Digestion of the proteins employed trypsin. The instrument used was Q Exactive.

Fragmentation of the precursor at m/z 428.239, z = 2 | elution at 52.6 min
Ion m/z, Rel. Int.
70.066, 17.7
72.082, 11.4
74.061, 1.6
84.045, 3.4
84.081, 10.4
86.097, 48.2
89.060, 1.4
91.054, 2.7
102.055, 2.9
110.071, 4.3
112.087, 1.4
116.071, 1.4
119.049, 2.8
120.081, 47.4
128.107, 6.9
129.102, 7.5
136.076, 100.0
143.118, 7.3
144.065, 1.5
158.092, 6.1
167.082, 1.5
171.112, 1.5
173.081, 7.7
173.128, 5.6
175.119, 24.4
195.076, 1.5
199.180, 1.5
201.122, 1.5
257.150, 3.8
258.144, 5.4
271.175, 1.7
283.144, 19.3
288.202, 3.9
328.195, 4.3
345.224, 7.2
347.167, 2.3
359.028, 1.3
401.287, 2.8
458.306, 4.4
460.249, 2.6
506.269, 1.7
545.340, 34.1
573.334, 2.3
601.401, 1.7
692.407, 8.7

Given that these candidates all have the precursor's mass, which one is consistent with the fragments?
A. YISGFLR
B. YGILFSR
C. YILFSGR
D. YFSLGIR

Best fit: D
Compare the matched b and y ions: 3 for A, 2 for B, 2 for C and 6 for D.

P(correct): 99%
Matched peaks: imm(L/I) 86.10; imm(R-NH3) 112.09; imm(F) 120.08; imm(Y) 136.08; int. LG-CO 143.12; y1-NH3 158.09; int. LG 171.11; int. SL-CO 173.13; y1 175.12; int. SL 201.12; int. SLG 258.14; y2-NH3 271.18; a2 283.14; y2 288.20; y3-NH3 328.20; y3 345.22; y4 458.31; y5 545.34; y6 692.41